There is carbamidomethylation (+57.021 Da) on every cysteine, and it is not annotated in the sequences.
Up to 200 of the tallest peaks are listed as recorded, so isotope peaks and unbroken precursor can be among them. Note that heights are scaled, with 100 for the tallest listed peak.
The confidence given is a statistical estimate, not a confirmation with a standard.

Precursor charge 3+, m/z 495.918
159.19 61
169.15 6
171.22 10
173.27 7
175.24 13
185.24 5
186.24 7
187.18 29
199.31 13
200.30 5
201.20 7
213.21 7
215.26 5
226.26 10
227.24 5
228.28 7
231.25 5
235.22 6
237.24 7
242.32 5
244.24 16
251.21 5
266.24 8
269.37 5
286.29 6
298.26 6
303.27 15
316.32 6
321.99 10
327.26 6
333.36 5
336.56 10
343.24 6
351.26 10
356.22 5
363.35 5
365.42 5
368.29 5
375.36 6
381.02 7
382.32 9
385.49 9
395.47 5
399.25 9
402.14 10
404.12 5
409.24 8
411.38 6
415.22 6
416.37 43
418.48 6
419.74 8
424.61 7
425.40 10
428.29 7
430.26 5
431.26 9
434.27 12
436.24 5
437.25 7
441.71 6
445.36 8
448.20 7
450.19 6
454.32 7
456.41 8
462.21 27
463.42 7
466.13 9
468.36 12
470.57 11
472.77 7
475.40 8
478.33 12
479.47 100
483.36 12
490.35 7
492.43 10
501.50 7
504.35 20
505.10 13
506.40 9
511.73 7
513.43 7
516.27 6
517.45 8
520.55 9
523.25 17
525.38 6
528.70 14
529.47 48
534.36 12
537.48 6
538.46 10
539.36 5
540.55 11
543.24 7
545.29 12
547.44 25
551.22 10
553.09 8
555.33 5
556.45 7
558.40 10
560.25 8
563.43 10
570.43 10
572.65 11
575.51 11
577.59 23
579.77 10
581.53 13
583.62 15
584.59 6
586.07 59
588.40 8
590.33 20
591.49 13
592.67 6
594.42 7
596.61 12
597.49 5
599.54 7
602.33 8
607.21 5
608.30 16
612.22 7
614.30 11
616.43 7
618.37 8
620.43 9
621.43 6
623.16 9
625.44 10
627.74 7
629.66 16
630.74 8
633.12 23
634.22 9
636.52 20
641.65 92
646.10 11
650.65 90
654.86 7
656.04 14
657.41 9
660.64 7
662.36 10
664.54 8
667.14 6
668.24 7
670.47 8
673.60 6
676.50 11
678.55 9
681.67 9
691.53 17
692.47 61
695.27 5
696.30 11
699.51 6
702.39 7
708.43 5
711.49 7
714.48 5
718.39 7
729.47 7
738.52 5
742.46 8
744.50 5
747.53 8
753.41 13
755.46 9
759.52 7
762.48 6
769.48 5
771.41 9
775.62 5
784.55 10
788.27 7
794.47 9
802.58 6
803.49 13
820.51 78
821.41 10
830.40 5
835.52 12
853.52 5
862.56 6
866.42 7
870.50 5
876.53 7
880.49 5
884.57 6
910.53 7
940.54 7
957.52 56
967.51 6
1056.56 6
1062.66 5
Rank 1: DAENVHQYLLQR
Confidence: high
Elemental formula: C64H100N20O21; Share of listed intensity explained: 33%; Bonds covered: 9 of 11; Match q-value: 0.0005; Source protein: Puromycin-sensitive aminopeptidase isoform X1 (NPEPPS, A0A6J0T2U7); Measured neutral mass: 1484.732 Da
Peak labels: y7^2 or b8^2 at 479.47 | y10-H2O^2 at 641.65 | y10^2 at 650.65 | y6 at 820.51 | y5 at 692.47 | a2 at 159.19 | y9^2 at 586.07 | b8 or y7 at 957.52 | y4 at 529.47 | y3 at 416.37 | b2 at 187.18 | y2 at 303.27 | y1 at 175.24 | y6+i at 821.41 | b7 at 794.47 | b4 at 430.26

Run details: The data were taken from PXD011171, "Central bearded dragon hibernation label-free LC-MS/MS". Sampled organism(s): Pogona vitticeps. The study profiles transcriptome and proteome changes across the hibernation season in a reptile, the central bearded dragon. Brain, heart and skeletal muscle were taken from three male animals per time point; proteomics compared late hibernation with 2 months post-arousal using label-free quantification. The digest was prepared with trypsin. Acquisition was done on Orbitrap Fusion Lumos. Fragments were measured at unit resolution, so match them within 0.5 m/z.